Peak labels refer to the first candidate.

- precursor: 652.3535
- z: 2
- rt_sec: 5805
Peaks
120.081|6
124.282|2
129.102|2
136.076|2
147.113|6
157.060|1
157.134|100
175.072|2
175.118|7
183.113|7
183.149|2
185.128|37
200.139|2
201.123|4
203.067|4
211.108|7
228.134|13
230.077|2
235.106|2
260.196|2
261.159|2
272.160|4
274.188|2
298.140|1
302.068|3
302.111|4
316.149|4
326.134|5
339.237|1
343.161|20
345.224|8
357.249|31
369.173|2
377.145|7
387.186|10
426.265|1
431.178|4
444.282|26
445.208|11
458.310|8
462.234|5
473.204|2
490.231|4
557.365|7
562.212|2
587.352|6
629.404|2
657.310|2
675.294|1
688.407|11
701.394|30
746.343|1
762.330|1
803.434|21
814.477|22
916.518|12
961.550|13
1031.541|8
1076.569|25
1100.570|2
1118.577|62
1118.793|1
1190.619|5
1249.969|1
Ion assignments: 175.118 = y1, 274.188 = y2, 345.224 = y3, 458.310 = y4, 587.352 = y5, 701.394 = y6, 814.477 = y7, 961.550 = y8, 1076.569 = y9, 1190.619 = y10, 228.134 = b2, 343.161 = b3, 490.231 = b4, 211.108 = b2-NH3, 326.134 = b3-NH3, 473.204 = b4-NH3, 200.139 = a2, 462.234 = a4, 377.145 = NDF internal, 120.081 = immonium F
Matches:
1. LNDFLNELAVR: 99%
Mods: none
Theoretical neutral mass: 1302.6932 Da
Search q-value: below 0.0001
Source protein: Histidine phosphatase family protein (BSQ49_09980, A0A3Q8CE84)
Protein's organism: Liquorilactobacillus hordei
Precursor neutral mass: 1302.692 Da

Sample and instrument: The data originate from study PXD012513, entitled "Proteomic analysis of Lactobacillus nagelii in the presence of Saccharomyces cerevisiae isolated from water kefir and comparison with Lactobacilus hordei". Conditions of this sample: organism: Liquorilactobacillus hordei; strain: TMW 1.1822; material: whole culture cells; treatment: none (single culture); time: 10 hour; medium: water kefir medium. Protease used: trypsin. The mass spectrometer used was Q Exactive HF, with HCD as the fragmentation method.